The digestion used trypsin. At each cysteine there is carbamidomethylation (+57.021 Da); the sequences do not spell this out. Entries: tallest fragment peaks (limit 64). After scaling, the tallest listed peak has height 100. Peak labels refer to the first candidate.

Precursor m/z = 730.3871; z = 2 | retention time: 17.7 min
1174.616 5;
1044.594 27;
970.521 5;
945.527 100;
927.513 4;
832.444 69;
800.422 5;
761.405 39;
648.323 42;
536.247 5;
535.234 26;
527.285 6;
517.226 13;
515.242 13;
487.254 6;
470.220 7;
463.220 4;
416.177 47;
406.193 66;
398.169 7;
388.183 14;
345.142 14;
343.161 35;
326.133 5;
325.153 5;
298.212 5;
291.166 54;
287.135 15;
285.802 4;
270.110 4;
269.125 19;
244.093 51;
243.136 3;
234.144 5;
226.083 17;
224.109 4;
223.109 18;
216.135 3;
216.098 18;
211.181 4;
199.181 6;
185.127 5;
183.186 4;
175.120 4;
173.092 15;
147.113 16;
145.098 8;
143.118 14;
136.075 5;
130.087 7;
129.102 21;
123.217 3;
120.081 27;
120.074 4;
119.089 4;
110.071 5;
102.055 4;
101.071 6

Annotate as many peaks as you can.
m/z 147.11: y1
m/z 234.14: y2
m/z 291.17: y3
m/z 406.19: y4
m/z 535.23: y5
m/z 648.32: y6
m/z 761.41: y7
m/z 832.44: y8
m/z 945.53: y9
m/z 1044.59: y10
m/z 173.09: b2
m/z 287.14: b3
m/z 416.18: b4
m/z 515.24: b5
m/z 129.10: y1-H2O
m/z 130.09: y1-NH3
m/z 216.14: y2-H2O
m/z 388.18: y4-H2O
m/z 517.23: y5-H2O
m/z 927.51: y9-H2O
m/z 269.13: b3-H2O
m/z 270.11: b3-NH3
m/z 398.17: b4-H2O
m/z 145.10: a2
m/z 487.25: a5
m/z 185.13: int. LA
m/z 216.10: int. TN
m/z 226.08: int. NE-H2O
m/z 243.14: int. LE
m/z 244.09: int. NE
m/z 298.21: int. LAI
m/z 325.15: int. NEV-H2O
m/z 343.16: int. NEV
m/z 345.14: int. TNE
m/z 102.06: Imm-E
m/z 536.25: y5 13C

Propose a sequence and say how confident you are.
ATNEVLAILEN(deam)GSK [high]

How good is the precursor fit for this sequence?
Expected m/z 730.3856; deviation +2.1 ppm.

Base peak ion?
The ion at m/z 945.527 is y9, corresponding to the last 9 residues (LAILENGSK), charge 1+.

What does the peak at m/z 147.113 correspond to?
m/z 147.113 is due to y1, that is, the last residue (K), charge 1+.

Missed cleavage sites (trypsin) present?
Count: 0.